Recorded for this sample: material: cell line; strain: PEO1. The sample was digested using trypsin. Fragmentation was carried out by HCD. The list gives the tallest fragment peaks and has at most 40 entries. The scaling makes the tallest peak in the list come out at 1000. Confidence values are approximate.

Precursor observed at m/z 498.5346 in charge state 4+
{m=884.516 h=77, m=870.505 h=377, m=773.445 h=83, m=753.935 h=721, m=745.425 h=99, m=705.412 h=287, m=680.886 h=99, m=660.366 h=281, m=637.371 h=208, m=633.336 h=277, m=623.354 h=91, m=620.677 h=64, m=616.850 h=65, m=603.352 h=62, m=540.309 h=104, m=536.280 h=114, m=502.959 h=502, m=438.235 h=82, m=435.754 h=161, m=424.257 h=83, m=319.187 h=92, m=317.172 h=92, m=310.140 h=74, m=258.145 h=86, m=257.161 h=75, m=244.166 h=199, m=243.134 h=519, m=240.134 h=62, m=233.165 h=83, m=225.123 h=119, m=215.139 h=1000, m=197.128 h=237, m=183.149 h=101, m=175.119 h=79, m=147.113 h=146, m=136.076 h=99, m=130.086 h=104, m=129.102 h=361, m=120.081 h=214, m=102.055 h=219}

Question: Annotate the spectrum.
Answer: 147.113 y_1 +K, 603.352 y_5, 660.366 y_6 +G, 773.445 y_7 +L, 870.505 y_8 +P, 435.754 y_8^2, 705.412 y_13^2, 753.935 y_14^2 +P, 502.959 y_14^3, 243.134 b_2 +IE, 745.425 b_14^2, 129.102 y_1-H2O, 130.086 y_1-NH3, 257.161 y_2-H2O, 258.145 y_2-NH3, 225.123 b_2-H2O, 215.139 a_2, 310.140 int. PPD, 438.235 int. PPDK, 637.371 int. PPDKAK, 102.055 immonium E

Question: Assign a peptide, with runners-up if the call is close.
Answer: IELEPPDKAKPLGTVQQK
How sure: 99%

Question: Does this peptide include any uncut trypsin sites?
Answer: Count: 1. Location: after K8.